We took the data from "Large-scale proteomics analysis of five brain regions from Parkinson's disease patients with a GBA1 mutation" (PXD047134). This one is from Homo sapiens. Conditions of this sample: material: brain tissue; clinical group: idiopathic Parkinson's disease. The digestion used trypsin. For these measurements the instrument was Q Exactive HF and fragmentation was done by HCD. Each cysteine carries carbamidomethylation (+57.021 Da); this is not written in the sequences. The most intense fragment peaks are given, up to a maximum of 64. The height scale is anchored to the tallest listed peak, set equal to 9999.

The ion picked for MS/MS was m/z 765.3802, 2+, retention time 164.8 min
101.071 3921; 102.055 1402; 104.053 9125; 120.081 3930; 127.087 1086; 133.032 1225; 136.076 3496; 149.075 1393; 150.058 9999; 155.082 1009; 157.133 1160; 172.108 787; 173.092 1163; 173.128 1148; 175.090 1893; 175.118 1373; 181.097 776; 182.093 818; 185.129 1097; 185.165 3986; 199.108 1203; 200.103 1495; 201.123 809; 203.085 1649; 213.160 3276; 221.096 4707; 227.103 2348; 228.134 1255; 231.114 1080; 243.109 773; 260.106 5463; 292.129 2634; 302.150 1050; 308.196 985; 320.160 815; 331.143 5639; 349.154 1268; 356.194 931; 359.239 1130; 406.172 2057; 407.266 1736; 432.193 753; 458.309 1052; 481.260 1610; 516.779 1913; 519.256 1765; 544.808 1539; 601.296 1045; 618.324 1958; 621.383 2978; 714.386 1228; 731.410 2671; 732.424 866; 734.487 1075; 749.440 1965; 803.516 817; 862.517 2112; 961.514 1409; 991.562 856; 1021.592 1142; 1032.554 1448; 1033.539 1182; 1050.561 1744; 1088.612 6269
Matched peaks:
150.058,y1 +M
221.096,y2 +A
349.154,y3 +Q
213.160,b2 +LV
618.324,b5 +YQN
731.410,b6 +I
1050.561,b9 +FTA
203.085,y2-H2O
331.143,y3-H2O
601.296,b5-NH3
714.386,b6-NH3
961.514,b8-H2O
1032.554,b9-H2O
1033.539,b9-NH3
185.165,a2
302.150,internal FTA-H2O
320.160,internal FTA
356.194,internal QNI
406.172,internal YQN
432.193,internal TAMQ
519.256,internal YQNI
101.071,immonium Q
104.053,immonium M
120.081,immonium F
136.076,immonium Y
Best candidate: LVYQNIFTAMQAM
Assignment confidence: almost certain, 99%
Formula: C69H108N16O19S2
Explained intensity: 54%
Cleavages seen: 7 of 12
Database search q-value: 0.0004